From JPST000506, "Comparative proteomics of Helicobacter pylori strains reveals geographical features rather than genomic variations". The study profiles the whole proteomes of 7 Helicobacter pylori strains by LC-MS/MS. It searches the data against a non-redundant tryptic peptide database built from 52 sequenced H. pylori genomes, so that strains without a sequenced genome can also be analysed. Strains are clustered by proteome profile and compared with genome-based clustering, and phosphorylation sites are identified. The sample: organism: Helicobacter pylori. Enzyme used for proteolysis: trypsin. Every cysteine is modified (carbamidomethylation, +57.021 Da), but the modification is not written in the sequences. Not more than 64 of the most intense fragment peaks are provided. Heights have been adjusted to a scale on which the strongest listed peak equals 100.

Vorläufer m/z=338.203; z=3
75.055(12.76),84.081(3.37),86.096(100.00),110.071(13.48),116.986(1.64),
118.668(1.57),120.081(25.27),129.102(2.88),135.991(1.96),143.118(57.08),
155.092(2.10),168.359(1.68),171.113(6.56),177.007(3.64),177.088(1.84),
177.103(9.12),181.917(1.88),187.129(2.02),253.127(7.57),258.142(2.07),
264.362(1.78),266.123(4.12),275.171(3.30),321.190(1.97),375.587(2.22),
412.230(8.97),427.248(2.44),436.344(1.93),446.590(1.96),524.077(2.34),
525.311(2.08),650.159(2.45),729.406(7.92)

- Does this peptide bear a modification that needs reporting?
  The answer is no.

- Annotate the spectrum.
  84.081: imm(K-NH3), 86.096: imm(L/I), 110.071: imm(H), 120.081: imm(F), 129.102: y1-H2O, 143.118: a2, 171.113: b2, 258.142: y2-NH3, 266.123: int HQ, 275.171: y2, 412.230: y3, 525.311: y4, 729.406: y6

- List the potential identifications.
  1) GILGFLHQK	99%

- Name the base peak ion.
  What appears at m/z 86.096 is imm(L/I), namely the immonium ion of leucine or isoleucine.